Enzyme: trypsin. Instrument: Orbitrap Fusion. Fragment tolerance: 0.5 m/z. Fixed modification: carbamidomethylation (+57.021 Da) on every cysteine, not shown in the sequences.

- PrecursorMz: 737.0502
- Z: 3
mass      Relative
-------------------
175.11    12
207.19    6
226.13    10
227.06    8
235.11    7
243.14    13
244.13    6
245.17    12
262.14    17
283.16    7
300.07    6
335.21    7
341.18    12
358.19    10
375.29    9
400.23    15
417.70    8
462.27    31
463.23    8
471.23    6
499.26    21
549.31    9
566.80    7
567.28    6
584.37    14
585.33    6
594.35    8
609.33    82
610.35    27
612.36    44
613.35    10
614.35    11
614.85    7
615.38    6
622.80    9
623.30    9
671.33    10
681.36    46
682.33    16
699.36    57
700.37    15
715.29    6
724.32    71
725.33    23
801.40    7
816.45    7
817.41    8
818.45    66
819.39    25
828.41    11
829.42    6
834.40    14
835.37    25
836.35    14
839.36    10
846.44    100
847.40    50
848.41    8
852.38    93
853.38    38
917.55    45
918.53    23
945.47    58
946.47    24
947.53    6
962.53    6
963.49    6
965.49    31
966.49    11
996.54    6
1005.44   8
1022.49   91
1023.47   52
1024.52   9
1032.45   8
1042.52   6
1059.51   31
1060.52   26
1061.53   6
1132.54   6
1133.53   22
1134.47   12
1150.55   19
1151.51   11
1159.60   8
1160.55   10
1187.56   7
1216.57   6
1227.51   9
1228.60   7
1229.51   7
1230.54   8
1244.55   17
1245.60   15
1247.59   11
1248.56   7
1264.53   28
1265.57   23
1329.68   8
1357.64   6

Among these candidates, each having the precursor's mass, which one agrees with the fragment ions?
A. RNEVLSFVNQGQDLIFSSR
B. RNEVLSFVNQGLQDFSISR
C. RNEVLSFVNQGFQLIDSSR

B. Ion types: b and y; matched: 20 for A, 26 for B and 20 for C.

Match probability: 99%
Fragment ions:
m/z 175.11: y1
m/z 243.14: a2
m/z 262.14: y2
m/z 358.19: y3-NH3
m/z 375.29: y3
m/z 400.23: b3
m/z 462.27: y4
m/z 463.23: y4 M+1
m/z 471.23: a4
m/z 499.26: b4
m/z 566.80: y10-H2O++
m/z 584.37: a5
m/z 594.35: b5-H2O or b10++
m/z 609.33: y5
m/z 610.35: y5 M+1
m/z 612.36: b5
m/z 613.35: b5 M+1
m/z 623.30: b11++
m/z 681.36: b6-H2O
m/z 699.36: b6
m/z 700.37: b6 M+1
m/z 724.32: y6
m/z 725.33: y6 M+1
m/z 801.40: b14++
m/z 818.45: a7
m/z 828.41: b7-H2O
m/z 834.40: y7-H2O
m/z 835.37: y7-NH3
m/z 836.35: y7-NH3 M+1
m/z 846.44: b7
m/z 847.40: b7 M+1
m/z 852.38: y7
m/z 853.38: y7 M+1
m/z 945.47: b8
m/z 946.47: b8 M+1
m/z 965.49: y8
m/z 966.49: y8 M+1
m/z 1005.44: y9-NH3
m/z 1022.49: y9
m/z 1023.47: y9 M+1
m/z 1042.52: b9-NH3
m/z 1059.51: b9
m/z 1132.54: y10-H2O
m/z 1133.53: y10-NH3
m/z 1134.47: y10-NH3 M+1
m/z 1150.55: y10
m/z 1151.51: y10 M+1
m/z 1187.56: b10
m/z 1244.55: b11
m/z 1245.60: b11 M+1
m/z 1247.59: y11-NH3
m/z 1248.56: y11-NH3 M+1
m/z 1264.53: y11
m/z 1265.57: y11 M+1
m/z 1357.64: b12